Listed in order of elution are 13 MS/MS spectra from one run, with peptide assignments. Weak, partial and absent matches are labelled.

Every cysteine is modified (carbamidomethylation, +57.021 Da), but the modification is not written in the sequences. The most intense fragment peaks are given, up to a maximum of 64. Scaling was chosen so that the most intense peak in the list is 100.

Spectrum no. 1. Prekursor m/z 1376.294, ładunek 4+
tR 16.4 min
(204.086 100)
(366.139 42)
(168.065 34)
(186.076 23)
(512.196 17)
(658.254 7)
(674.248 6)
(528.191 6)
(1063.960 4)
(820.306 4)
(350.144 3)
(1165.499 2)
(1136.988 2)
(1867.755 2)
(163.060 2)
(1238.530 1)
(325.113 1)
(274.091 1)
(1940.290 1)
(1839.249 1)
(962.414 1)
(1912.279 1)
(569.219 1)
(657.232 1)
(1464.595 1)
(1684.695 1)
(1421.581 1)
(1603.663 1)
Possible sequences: no peptide assigned

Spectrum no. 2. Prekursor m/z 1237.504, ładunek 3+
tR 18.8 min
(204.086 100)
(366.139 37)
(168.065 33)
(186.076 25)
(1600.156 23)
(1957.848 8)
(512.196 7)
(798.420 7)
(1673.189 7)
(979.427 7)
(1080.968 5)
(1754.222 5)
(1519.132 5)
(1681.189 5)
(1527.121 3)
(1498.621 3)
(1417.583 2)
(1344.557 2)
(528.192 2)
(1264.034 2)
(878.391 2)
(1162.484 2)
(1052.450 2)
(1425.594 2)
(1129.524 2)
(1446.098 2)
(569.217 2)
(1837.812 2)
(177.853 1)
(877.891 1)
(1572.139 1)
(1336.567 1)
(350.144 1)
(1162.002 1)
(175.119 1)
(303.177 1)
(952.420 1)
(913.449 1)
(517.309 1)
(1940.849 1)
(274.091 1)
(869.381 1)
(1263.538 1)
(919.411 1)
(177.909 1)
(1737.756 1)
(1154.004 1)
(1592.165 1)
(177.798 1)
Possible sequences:
  GYYNQSEDGSHTLQR with an N-glycan of about 1956 Da, composition not settled | 0.90
Ion assignments: 168.065 (HexNAc-2H2O); 175.119 (y1); 186.076 (HexNAc-H2O); 204.086 (HexNAc); 303.177 (y2); 366.139 (HexHexNAc); 512.196 (HexHexNAcFuc); 517.309 (y4); 528.192 (Hex2HexNAc); 798.420 (y7); 877.891 (Y0²⁺); 878.391 (Y0²⁺ iso1); 913.449 (y8); 979.427 (Y1²⁺); 1052.450 (Y1+Fuc²⁺); 1080.968 (Y2²⁺); 1129.524 (y10); 1154.004 (Y2+Fuc²⁺); 1162.002 (Y3²⁺); 1957.848 (Y1)

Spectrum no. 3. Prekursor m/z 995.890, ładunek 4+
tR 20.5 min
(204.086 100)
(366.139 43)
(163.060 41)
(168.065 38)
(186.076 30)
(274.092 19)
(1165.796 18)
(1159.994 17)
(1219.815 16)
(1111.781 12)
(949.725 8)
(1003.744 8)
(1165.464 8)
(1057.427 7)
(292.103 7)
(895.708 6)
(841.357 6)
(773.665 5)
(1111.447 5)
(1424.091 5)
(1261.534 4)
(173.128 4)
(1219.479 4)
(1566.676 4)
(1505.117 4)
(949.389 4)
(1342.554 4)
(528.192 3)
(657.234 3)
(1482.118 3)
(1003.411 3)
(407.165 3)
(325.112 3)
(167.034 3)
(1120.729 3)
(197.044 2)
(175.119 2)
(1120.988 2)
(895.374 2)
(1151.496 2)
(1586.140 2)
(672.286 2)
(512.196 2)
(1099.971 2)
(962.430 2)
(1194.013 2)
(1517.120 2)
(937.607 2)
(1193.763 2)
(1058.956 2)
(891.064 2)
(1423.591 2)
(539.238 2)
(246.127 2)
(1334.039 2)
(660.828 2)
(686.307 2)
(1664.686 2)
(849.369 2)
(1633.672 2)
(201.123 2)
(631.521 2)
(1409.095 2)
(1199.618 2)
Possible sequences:
  CLQHFYGPNHEHCFNR plus an N-glycan near 1865 Da; its composition is open | 0.90
Ion assignments: 168.065 (HexNAc-2H2O); 175.119 (y1); 186.076 (HexNAc-H2O); 204.086 (HexNAc); 246.127 (a2); 366.139 (HexHexNAc); 528.192 (Hex2HexNAc); 539.238 (b4); 686.307 (b5); 773.665 (Y1³⁺); 841.357 (Y2³⁺); 849.369 (b6); 895.374 (Y3³⁺); 895.708 (Y3³⁺ iso1); 949.389 (Y4³⁺); 949.725 (Y4³⁺ iso1); 1003.411 (Y5³⁺); 1003.744 (Y5³⁺ iso1); 1159.994 (Y1²⁺); 1261.534 (Y2²⁺); 1342.554 (Y3²⁺); 1423.591 (Y4²⁺); 1424.091 (Y4²⁺ iso1)

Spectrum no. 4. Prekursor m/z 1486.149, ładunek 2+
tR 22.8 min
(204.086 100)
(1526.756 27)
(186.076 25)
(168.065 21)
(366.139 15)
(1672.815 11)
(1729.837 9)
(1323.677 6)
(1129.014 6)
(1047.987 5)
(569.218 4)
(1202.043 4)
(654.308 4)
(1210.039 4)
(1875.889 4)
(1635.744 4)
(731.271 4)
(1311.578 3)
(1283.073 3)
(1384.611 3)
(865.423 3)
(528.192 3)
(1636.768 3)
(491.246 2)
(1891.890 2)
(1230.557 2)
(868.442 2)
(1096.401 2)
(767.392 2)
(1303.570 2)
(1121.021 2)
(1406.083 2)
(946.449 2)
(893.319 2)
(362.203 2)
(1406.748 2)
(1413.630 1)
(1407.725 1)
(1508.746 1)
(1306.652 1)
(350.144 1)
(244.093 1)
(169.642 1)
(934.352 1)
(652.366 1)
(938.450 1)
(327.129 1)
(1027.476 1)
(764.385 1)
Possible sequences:
  IVN(HexNAc5Hex3Fuc1)ETLYENTK | 0.90
Formula: C122H199N19O65
Bond coverage: 5 of 10
Ion assignments: 168.065 (HexNAc-2H2O); 186.076 (HexNAc-H2O); 204.086 (HexNAc); 244.093 (internal-NE); 362.203 (y3); 366.139 (HexHexNAc); 491.246 (y4); 528.192 (Hex2HexNAc); 652.366 (b6-H2O); 654.308 (y5); 767.392 (y6); 865.423 (Y2²⁺); 868.442 (y7); 938.450 (Y2+Fuc²⁺); 946.449 (Y3²⁺); 1027.476 (Y4²⁺); 1323.677 (Y0); 1526.756 (Y1); 1672.815 (Y1+Fuc); 1729.837 (Y2); 1875.889 (Y2+Fuc); 1891.890 (Y3)

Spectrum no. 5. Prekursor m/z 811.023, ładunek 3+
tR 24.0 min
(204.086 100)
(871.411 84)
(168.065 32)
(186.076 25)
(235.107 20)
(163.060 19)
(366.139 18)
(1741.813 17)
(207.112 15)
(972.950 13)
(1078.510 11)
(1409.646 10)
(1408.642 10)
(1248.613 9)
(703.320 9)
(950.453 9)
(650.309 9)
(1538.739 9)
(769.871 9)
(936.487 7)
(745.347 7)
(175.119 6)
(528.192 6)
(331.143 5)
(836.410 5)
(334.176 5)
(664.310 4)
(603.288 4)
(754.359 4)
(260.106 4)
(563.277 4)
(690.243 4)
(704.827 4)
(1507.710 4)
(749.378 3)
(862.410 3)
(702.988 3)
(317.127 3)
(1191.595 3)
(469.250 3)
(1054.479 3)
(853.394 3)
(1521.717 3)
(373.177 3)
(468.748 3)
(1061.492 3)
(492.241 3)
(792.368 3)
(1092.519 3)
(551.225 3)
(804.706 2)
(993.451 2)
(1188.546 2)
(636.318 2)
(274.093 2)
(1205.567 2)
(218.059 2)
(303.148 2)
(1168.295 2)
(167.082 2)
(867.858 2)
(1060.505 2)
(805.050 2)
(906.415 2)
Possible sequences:
  AYVCGIQNSVSAN(HexNAc2Hex3)R | 0.90
Formula: C97H159N23O47S
Bond coverage: 9 of 13
Ion assignments: 168.065 (HexNAc-2H2O); 175.119 (y1); 186.076 (HexNAc-H2O); 204.086 (HexNAc); 207.112 (a2); 218.059 (internal-CG); 235.107 (b2); 260.106 (internal-VC); 317.127 (internal-VCG); 331.143 (internal-CGI); 334.176 (b3); 366.139 (HexHexNAc); 528.192 (Hex2HexNAc); 551.225 (b5); 603.288 (y11²⁺); 636.318 (a6); 664.310 (b6); 702.988 (Y3³⁺); 769.871 (Y0²⁺); 792.368 (b7); 871.411 (Y1²⁺); 906.415 (b8); 972.950 (Y2²⁺); 993.451 (b9); 1092.519 (b10); 1188.546 (y11-NH3); 1205.567 (y11); 1538.739 (Y0); 1741.813 (Y1)

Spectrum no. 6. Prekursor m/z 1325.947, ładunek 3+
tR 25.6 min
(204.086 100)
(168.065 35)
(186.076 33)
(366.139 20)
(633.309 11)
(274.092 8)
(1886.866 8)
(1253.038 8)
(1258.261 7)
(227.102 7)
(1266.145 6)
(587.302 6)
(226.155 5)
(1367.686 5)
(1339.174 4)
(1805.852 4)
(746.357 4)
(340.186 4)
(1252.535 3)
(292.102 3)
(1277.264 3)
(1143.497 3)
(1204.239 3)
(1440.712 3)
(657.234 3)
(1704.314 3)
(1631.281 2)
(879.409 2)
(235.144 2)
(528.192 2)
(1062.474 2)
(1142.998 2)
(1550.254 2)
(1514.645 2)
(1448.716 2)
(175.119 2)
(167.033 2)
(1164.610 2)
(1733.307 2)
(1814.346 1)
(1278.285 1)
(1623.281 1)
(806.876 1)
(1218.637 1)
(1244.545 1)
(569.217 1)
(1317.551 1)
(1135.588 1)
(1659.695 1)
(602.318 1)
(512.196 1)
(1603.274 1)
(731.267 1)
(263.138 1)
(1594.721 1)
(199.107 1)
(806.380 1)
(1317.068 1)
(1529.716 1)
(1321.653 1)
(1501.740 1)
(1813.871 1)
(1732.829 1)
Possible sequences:
  VYPELPKPSISSNNSKPVEDK with an N-glycan of about 1648 Da, composition not settled | 0.90
Ion assignments: 168.065 (HexNAc-2H2O); 186.076 (HexNAc-H2O); 199.107 (internal-PE-CO); 204.086 (HexNAc); 226.155 (internal-PK); 227.102 (internal-PE); 235.144 (a2); 263.138 (b2); 340.186 (internal-PEL); 366.139 (HexHexNAc); 512.196 (HexHexNAcFuc); 528.192 (Hex2HexNAc); 587.302 (y5); 602.318 (b5); 1164.610 (Y0²⁺); 1266.145 (Y1²⁺); 1339.174 (Y1+Fuc²⁺); 1367.686 (Y2²⁺); 1440.712 (Y2+Fuc²⁺); 1448.716 (Y3²⁺); 1501.740 (y14); 1529.716 (Y4²⁺)

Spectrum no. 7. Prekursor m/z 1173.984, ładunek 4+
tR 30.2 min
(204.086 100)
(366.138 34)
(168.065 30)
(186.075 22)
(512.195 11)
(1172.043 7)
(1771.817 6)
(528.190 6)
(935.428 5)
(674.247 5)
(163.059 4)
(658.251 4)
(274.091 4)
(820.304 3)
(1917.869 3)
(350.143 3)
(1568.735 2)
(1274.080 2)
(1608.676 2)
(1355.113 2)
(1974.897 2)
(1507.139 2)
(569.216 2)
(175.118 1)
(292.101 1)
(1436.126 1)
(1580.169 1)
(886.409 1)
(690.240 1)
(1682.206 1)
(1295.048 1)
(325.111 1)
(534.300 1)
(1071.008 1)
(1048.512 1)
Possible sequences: no peptide assigned

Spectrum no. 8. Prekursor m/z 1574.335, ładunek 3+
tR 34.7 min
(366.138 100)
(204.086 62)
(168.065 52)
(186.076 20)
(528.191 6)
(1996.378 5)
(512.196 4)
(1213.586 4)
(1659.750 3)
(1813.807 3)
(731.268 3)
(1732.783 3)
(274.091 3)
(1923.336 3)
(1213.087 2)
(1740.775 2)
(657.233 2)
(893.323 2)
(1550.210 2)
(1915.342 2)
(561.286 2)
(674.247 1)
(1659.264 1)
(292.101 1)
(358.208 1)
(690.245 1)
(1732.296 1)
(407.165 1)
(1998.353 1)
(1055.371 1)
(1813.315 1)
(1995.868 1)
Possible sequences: unassigned

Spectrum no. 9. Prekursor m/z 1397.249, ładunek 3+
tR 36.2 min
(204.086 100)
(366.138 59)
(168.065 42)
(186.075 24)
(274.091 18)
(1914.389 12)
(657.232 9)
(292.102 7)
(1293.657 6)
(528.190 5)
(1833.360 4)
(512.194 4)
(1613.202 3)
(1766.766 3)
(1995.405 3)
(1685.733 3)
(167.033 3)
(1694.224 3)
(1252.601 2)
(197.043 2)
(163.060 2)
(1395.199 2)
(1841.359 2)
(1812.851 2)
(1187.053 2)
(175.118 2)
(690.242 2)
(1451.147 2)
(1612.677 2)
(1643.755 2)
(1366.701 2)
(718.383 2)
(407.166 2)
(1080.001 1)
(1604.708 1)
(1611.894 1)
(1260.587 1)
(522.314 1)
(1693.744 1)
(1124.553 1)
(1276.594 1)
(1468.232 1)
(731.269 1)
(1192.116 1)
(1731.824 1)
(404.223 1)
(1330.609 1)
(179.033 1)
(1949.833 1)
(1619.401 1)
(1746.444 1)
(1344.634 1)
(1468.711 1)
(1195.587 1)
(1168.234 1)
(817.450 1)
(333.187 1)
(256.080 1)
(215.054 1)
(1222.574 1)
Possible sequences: unidentified

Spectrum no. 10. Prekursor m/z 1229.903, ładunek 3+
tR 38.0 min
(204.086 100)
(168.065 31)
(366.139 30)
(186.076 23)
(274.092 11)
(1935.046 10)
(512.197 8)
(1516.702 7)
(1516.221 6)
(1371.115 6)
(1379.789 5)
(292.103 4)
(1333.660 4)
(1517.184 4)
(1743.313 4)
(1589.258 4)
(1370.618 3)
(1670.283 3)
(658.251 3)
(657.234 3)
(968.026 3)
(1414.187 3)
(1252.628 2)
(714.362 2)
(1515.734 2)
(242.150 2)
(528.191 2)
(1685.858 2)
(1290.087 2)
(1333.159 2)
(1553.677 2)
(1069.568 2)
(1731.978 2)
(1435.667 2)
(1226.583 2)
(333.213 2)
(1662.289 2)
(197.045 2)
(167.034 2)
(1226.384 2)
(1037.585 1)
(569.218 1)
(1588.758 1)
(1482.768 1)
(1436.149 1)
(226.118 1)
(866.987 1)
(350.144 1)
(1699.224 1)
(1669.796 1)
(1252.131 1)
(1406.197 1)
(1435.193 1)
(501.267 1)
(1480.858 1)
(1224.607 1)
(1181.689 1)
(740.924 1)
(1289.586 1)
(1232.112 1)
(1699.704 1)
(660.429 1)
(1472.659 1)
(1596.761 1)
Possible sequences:
  LQLSNGNMTLTLLSVK plus an N-glycan near 1956 Da; its composition is open | 0.90
Ion assignments: 168.065 (HexNAc-2H2O); 186.076 (HexNAc-H2O); 204.086 (HexNAc); 242.150 (b2); 333.213 (y3); 366.139 (HexHexNAc); 512.197 (HexHexNAcFuc); 528.191 (Hex2HexNAc); 660.429 (y6); 968.026 (Y1²⁺); 1069.568 (Y2²⁺); 1731.978 (Y0); 1935.046 (Y1)

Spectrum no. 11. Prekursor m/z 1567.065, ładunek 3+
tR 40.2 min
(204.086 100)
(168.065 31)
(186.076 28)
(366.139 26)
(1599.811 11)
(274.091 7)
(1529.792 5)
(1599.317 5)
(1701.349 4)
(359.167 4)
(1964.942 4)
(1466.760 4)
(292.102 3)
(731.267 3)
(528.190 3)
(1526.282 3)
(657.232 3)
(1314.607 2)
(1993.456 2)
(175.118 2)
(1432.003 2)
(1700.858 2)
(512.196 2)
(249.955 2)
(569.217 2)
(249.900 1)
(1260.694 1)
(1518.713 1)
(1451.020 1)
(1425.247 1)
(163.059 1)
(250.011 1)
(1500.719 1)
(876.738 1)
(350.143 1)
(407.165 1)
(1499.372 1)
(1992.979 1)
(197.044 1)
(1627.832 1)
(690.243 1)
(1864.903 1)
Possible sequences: not identified

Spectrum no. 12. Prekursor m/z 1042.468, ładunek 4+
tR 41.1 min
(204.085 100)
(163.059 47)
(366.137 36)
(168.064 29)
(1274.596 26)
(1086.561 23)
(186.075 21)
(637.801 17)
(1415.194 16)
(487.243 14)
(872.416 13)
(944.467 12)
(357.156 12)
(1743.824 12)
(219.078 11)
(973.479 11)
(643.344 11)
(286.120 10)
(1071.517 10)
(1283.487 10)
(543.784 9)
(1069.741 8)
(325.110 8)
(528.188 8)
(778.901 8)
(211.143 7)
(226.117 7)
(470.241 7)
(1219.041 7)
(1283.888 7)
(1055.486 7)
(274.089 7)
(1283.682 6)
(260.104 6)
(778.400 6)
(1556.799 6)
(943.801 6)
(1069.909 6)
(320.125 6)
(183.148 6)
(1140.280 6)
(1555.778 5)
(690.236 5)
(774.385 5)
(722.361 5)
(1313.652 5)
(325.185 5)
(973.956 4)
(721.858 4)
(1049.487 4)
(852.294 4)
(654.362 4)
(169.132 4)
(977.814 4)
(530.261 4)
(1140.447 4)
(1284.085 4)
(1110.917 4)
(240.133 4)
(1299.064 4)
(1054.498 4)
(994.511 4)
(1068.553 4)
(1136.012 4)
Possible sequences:
  M(ox)ATPLLMQALPMGALPQGPMQNATK plus an N-glycan near 1541 Da; its composition is open | 0.90
Ion assignments: 168.064 (HexNAc-2H2O); 183.148 (internal-PL-CO); 186.075 (HexNAc-H2O); 204.085 (HexNAc); 211.143 (internal-PL); 219.078 (b2); 226.117 (internal-PQ); 260.104 (internal-MQ); 286.120 (internal-PMG); 320.125 (b3); 357.156 (internal-PMQ); 366.137 (HexHexNAc); 470.241 (internal-PMGAL); 528.188 (Hex2HexNAc); 530.261 (b5); 643.344 (b6); 654.362 (internal-PLLMQA); 774.385 (b7); 943.801 (Y1³⁺); 973.479 (b9); 1054.498 (y10-NH3); 1068.553 (b10-H2O); 1071.517 (y10); 1086.561 (b10); 1313.652 (Y0²⁺); 1415.194 (Y1²⁺)

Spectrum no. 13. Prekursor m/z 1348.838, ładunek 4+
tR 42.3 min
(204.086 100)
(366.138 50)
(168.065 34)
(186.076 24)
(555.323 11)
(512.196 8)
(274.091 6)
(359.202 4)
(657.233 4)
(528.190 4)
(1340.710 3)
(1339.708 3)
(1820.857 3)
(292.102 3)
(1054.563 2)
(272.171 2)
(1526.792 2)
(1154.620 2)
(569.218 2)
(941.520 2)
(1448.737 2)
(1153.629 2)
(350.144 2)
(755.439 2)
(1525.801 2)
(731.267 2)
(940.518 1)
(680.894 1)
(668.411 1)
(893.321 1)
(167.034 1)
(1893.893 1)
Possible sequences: unknown

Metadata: Protein digestion was performed with trypsin. Dissociation method: HCD.